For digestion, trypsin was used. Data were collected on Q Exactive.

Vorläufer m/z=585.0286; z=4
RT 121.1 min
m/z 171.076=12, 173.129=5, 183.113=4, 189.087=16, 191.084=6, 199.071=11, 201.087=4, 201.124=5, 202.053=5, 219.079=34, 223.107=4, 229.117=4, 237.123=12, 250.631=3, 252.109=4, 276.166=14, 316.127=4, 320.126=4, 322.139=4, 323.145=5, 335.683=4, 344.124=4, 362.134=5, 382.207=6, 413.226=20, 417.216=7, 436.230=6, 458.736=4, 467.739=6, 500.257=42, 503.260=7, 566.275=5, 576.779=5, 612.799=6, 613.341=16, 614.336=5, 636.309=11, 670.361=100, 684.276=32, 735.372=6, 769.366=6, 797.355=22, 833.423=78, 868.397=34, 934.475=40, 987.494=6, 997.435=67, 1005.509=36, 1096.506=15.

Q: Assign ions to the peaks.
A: y2 +TR 276.166, y3 +H 413.226, y4 +S 500.257, y4²⁺ 250.631, y5 +L 613.341, y6 +G 670.361, y6²⁺ 335.683, y7 +Y 833.423, y7²⁺ 417.216, y8 +T 934.475, y8²⁺ 467.739, y9 +A 1005.509, y9²⁺ 503.260, y10²⁺ +M[Oxidation] 576.779, y8-H2O²⁺ 458.736, y9-H2O 987.494, b2-H2O 199.071, b3-H2O 362.134, b6-H2O 684.276, b7-H2O 797.355, b8-H2O 868.397, b9-H2O 997.435, b10-H2O 1096.506, a2 189.087, internal LS-CO 173.129, internal LS-H2O 183.113, internal AM[Oxidation]-CO 191.084, internal AE 201.087, internal LS 201.124, internal AM[Oxidation] 219.079, internal EV 229.117, internal NH 252.109, internal M[Oxidation]AT 320.126, internal SYA 322.139, internal ANH 323.145, internal ANHL 436.230

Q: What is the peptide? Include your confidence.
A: ESYANHLAEVAM[Oxidation]ATYGLSHTR, 90%